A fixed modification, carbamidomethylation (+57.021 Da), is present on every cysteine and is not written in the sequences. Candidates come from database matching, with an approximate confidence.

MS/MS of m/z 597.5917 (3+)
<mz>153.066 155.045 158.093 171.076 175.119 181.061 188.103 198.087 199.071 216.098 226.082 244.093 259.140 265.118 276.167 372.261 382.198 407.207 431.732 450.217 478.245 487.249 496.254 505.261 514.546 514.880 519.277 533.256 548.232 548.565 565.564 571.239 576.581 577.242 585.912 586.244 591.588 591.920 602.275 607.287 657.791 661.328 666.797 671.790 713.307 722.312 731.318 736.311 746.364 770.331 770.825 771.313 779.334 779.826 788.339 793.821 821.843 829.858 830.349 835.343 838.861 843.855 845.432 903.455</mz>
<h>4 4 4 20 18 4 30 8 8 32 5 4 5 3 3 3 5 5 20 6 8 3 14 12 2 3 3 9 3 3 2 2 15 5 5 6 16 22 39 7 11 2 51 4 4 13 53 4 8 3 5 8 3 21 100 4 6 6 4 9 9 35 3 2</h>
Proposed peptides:
* NTNEED(-18.01)DEVREAMTR	35%
* NTNEEDD(-18.01)EVREAMTR	35%
* NTNEEDDE(-18.01)VREAMTR	15%
From protein: Double-strand break repair protein MRE11 (MRE11, P49959) | Organism: Homo sapiens | Neutral mass: 1789.753 Da
Peak assignments (first sequence): y1-17 = 158.093, y1 = 175.119, a2 = 188.103, b2-18 = 198.087, b2-17 = 199.071, b2 = 216.098, int. NE-18 = 226.082, int. NE = 244.093, y2-17 = 259.140, y2 = 276.167, y6(2+) = 382.198, y3 = 407.207, y7(2+) = 431.732, y4 = 478.245, y8-18(2+) = 487.249, y8(2+) = 496.254, parent-18(3+) = 591.588, parent-17(3+) = 591.920, y10(2+) = 602.275, y5 = 607.287, y11-18(2+) = 657.791, y11(2+) = 666.797, y12-18(2+) = 722.312, y12(2+) = 731.318, y6-17 = 746.364, y13-18(2+) = 779.334, y13-17(2+) = 779.826, y13(2+) = 788.339, y14-18(2+) = 829.858, y14-17(2+) = 830.349, y14(2+) = 838.861, y7-17 = 845.432

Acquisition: The biological material was derived from Homo sapiens. Sample details: material: purified recombinant MRN complex with ATM and DNA; strain: Expi293F (expression host); treatment: BS3 crosslinking with 80 bp dsDNA, ATP and ATM; extract: in-gel trypsin digest. The enzyme used for digestion was trypsin. Tandem mass spectra were obtained on Orbitrap Exploris 480. These are deconvoluted peaks, so an ion of higher charge, the precursor included, can appear at its 1+ m/z.